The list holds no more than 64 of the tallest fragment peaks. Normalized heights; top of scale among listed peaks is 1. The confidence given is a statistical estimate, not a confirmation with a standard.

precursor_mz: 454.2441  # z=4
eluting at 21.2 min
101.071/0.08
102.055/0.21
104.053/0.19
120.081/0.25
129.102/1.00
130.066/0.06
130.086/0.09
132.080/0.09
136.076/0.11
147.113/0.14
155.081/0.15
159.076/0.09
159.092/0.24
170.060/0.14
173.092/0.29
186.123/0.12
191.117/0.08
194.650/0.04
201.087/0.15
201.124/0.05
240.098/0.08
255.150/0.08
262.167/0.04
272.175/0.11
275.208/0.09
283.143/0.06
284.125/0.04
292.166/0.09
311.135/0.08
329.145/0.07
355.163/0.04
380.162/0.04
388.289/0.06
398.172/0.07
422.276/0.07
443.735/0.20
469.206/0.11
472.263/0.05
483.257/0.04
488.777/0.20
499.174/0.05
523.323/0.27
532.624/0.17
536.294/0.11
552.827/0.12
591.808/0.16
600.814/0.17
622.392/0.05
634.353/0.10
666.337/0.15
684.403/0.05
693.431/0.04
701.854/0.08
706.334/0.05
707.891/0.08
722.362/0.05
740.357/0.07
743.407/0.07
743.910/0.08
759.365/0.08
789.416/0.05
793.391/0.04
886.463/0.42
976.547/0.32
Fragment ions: y1 +K 147.113, y2 +K 275.208, y3 +F 422.276, y4 +T 523.323, y4++ 262.167, y5 +V 622.392, y6 +A 693.431, y9 +PGE 976.547, y9++ 488.777, y10++ +K 552.827, y11++ +Y 634.353, y12++ +F 707.891, y12+++ 472.263, y13++ +A 743.407, b2 +AE 201.087, b3 +Q 329.145, y1-H2O 129.102, y1-NH3 130.086, b3-H2O 311.135, a2 173.092, internal PGE 284.125, internal PGEA 355.163, immonium Q 101.071, immonium E 102.055, immonium F 120.081, immonium Y 136.076, y13++ M+1 743.910
Top candidate: AEQAFYKPGEAVTFKK (prob. 0.99)
Mods: none | Calculated monoisotopic mass: 1812.9410 Da | Mass error: +3.4 ppm | Matched intensity: 52% | Cleavages seen: 12 of 15 | Precursor neutral mass: 1812.947 Da | Residues the ladder does not order: A1-E2, P8-E10

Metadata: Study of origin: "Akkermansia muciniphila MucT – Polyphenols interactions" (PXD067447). The sample is from Akkermansia muciniphila ATCC BAA-835. Sample details: strain: MucT (ATCC BAA-835); material: cells; medium: basal medium; treatment: vehicle control; time: 12 h. Cleaved with trypsin. Setup: Orbitrap Exploris 480, HCD.